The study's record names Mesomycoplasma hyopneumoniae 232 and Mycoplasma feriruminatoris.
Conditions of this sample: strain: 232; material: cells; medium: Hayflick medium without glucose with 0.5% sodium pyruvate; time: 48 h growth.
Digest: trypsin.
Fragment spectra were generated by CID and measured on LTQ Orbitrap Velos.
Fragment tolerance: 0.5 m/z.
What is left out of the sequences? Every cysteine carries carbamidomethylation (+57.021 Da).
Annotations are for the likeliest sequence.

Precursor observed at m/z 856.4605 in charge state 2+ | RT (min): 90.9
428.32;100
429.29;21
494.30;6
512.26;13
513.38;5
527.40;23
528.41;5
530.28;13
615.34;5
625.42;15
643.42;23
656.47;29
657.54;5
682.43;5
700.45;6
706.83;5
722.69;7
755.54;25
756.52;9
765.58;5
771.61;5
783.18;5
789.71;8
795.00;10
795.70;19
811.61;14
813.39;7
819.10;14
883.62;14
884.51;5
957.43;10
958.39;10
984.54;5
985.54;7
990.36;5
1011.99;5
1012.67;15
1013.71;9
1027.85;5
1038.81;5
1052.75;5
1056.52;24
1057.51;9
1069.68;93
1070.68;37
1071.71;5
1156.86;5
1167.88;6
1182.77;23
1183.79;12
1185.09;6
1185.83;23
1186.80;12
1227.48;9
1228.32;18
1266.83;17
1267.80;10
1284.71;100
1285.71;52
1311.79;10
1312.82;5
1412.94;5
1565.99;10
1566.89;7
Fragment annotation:
- 428.32: y4
- 527.40: y5
- 656.47: y6
- 755.54: y7
- 883.62: y8
- 1012.67: y9
- 1069.68: y10
- 1182.77: y11
- 1311.79: y12
- 1412.94: y13
- 530.28: b5
- 643.42: b6
- 700.45: b7
- 957.43: b9
- 1056.52: b10
- 1284.71: b12
- 1565.99: b15
- 1052.75: y10-17
- 512.26: b5-18
- 625.42: b6-18
- 682.43: b7-18
- 615.34: a6
- 429.29: y4+i
- 528.41: y5+i
- 657.54: y6+i
- 756.52: y7+i
- 884.51: y8+i
- 1013.71: y9+i
- 1057.51: b10+i
- 1070.68: y10+i
- 1183.79: y11+i
- 1285.71: b12+i
- 1312.82: y12+i
- 1566.89: b15+i
Match: N[Deamidated]ALTEIGEQVEVPLAK (confident)
Mods: deamidation on N1
Molecular formula: C75H126N18O27
Monoisotopic mass: 1710.9040 Da
Precursor error: +1.4 ppm
Intensity explained: 74%
Bond coverage: 11 of 15
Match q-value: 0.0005
Source protein: Trigger factor (tig, Q601G9)
Residues: 292-307
Neutral mass: 1710.906 Da
Order not fixed by the main ion series: N1-L3, P13-A15